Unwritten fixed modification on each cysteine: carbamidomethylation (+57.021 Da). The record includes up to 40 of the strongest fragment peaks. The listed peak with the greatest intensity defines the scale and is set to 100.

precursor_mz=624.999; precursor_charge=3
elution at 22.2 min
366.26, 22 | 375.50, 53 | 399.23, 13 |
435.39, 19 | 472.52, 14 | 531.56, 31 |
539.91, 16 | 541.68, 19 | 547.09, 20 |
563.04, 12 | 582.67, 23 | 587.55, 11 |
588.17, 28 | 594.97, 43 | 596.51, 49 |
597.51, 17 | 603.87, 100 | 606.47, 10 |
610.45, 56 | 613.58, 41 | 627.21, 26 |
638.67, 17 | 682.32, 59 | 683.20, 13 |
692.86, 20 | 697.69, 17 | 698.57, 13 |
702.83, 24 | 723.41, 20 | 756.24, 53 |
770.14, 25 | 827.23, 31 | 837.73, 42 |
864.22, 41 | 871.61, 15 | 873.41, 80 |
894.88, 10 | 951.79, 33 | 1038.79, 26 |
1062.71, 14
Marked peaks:
- b4, 399.23
- b11^2+, 539.91
- y17^3+, 582.67
- b12-H2O^2+, 587.55
- b12^2+, 596.51
- y12^2+, 638.67
- y6, 682.32
- y6 M+1, 683.20
- y13^2+, 702.83
- b15^2+, 756.24
- y16^2+, 837.73
- b17^2+, 864.22
- y17^2+, 873.41
Best match: KAAQAKPVQGVLGM[Oxidation]DSEK
Confidence: very strong, 99%
Runners-up: nothing close
Mods: oxidation on M14 | Calculated monoisotopic mass: 1871.9775 Da | Intensity explained: 37% | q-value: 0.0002 | Precursor neutral mass: 1871.975 Da | Order not shown by the fragments: A3-Q4, P7-V11, G13-D15, S16-E17

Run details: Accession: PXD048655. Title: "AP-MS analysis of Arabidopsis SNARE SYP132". The sample material stems from Arabidopsis thaliana. The study identifies proteins that associate with the Arabidopsis plasma membrane SNARE SYP132. GFP-SYP132 and the control GPI-GFP were immunoprecipitated with GFP-trap from purified plasma membrane fractions, and the co-purified proteins were identified by LC-MS/MS. Sample conditions: material: plasma membrane fraction, GFP-trap co-immunoprecipitate. Protease: trypsin. MS2 spectra: CID, acquired on LTQ Orbitrap Elite. MS2 resolution: low (0.5 m/z tolerance).